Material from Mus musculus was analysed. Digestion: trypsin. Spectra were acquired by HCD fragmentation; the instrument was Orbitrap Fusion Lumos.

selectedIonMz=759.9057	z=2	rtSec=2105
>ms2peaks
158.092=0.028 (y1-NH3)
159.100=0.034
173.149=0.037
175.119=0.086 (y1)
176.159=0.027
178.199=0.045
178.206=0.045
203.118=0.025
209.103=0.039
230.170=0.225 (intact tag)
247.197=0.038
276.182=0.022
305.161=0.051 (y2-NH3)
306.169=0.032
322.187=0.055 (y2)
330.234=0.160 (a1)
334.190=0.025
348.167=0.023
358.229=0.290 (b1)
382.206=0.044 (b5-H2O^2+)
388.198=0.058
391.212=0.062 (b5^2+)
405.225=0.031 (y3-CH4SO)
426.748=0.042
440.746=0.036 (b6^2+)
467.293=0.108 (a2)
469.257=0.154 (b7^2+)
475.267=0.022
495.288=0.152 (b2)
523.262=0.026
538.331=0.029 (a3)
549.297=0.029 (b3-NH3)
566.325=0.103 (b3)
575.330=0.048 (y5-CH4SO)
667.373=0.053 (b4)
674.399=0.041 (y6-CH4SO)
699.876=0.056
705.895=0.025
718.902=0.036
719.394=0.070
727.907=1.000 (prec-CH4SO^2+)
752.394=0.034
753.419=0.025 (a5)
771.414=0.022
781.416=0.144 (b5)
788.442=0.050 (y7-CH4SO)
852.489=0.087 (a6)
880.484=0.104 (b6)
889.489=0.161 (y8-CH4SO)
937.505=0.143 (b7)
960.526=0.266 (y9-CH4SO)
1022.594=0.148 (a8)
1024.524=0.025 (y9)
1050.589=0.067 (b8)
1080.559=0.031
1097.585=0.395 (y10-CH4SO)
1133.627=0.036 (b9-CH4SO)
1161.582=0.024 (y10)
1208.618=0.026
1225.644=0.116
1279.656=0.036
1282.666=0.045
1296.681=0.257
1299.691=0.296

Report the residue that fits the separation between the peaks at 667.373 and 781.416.
The observed gap, 114.043, agrees with the residue mass of asparagine (N), 114.043.

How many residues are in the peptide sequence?
11 residues in total.

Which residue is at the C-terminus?
Residue: arginine (R).

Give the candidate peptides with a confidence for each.
(tmt)-QHATNVGIM(ox)FR (0.99)

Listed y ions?
y1, y2, y9 and y10.

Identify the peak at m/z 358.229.
At m/z 358.229 the ion is b1, which denotes the first residue (Q), charge 1+.

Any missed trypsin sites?
Missed cleavages: none.